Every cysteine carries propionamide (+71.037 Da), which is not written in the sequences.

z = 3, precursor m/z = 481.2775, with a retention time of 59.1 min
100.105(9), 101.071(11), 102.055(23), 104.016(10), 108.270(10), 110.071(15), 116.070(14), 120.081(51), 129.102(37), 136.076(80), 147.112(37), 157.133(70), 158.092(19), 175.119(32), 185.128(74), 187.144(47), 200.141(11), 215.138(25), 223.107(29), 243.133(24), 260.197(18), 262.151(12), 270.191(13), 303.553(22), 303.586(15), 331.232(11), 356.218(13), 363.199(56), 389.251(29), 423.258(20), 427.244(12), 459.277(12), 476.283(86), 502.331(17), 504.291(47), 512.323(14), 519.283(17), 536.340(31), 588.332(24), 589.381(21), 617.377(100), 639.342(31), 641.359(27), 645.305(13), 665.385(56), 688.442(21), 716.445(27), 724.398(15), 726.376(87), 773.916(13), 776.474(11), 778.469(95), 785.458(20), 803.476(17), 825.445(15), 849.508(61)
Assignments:
- 175.119: y1
- 262.151: y2
- 363.199: y3
- 476.283: y4
- 639.342: y5
- 726.376: y6
- 825.445: y7
- 270.191: b2
- 504.291: b4
- 617.377: b5
- 716.445: b6
- 803.476: b7
- 158.092: y1-NH3
- 785.458: b7-H2O
- 589.381: a5
- 187.144: int. IT-CO
- 215.138: int. IT
- 120.081: imm. F
- 136.076: imm. Y
Candidate sequences: {"RLSFLVSYITSR": "99%"}
Mods: none; Elemental formula: C66H108N18O18; Calculated monoisotopic mass: 1440.8089 Da; Backbone bonds with an ion: 9 of 11; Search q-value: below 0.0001; Species: Bos taurus; Neutral mass: 1440.811 Da; Order taken from the database: R1-L2, S3-F4
Likely interfering peptide: IAIEIYLK (2+, m/z 481.80): y1 147.112, b2 185.128, y2 260.197, y3 423.258, y4 536.340, y5 665.385, y6 778.469, y7 849.508

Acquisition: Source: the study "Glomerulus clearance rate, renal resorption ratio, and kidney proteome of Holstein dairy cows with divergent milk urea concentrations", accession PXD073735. The biological material was derived from Bos taurus. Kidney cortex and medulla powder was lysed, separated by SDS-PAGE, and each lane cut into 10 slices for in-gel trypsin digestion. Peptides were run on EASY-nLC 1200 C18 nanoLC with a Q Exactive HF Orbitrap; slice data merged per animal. Experimental condition: strain: German Holstein; material: kidney cortex and medulla; medium: total mixed ration, 15% crude protein. Cleavage enzyme: trypsin. The mass spectrometer was Q Exactive HF.